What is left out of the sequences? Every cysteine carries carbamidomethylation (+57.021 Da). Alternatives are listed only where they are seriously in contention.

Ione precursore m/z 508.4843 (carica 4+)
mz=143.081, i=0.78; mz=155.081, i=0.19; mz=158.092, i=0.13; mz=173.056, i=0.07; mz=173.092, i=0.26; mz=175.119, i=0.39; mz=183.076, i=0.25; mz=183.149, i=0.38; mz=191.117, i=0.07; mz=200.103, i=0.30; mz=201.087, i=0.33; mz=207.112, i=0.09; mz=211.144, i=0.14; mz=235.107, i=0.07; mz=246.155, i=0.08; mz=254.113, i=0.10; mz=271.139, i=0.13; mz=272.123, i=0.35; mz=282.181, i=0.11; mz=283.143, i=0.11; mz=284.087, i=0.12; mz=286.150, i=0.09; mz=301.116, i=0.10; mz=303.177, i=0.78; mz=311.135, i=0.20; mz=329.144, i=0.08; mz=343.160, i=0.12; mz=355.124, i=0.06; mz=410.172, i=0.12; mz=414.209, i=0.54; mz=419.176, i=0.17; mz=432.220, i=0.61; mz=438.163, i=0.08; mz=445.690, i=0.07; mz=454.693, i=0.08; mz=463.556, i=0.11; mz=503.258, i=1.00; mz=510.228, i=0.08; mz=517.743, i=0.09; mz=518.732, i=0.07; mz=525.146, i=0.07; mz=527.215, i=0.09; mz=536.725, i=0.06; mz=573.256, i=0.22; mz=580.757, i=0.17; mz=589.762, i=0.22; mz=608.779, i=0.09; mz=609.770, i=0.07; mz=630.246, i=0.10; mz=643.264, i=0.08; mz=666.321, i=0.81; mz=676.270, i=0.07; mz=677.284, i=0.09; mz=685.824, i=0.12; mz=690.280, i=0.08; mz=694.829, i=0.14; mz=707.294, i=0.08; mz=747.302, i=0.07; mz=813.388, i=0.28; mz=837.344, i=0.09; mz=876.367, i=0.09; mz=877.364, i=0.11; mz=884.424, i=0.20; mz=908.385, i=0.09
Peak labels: 175.12 y1 +R, 246.16 y2 +A, 303.18 y3 +G, 527.22 y5 +AE[Cation:Al], 690.28 y6 +Y, 837.34 y7 +F, 419.18 y7^2+, 908.39 y8 +A, 454.69 y8^2+, 518.73 y9^2+ +Q, 589.76 y11^2+ +AA, 694.83 y13^2+ +PI, 143.08 b2 +AA, 272.12 b3 +E, 343.16 b4 +A, 643.26 b7 +QGD, 158.09 y1-NH3, 286.15 y3-NH3, 438.16 y4-H2O, 410.17 y7-H2O^2+, 445.69 y8-H2O^2+, 580.76 y11-H2O^2+, 685.82 y13-H2O^2+, 254.11 b3-H2O, 510.23 b6-H2O, 271.14 internal-AAQ, 282.18 internal-PIA, 301.12 internal-QGD, 311.14 internal-EAQ-H2O, 329.14 internal-EAQ
Peptide: AAEAQGDPIAAQAFYAEGAR plus an aluminium ion in place of three protons (+23.958 Da), site not determined - 0.90
From protein: Soluble lytic murein transglycosylase SdpA (sdpA, A0A0H3C7P1); Residues: 386-405; Organism: Caulobacter vibrioides; Neutral mass: 2029.908 Da

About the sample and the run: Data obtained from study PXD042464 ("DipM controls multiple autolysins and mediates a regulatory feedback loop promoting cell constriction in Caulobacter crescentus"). Organism: Caulobacter vibrioides. Recorded for this sample: strain: NA1000 derivative; material: cells; extract: anti-FLAG co-immunoprecipitation after formaldehyde crosslinking. Proteins were cut into peptides with trypsin. Data were collected with HCD fragmentation on Q Exactive Plus.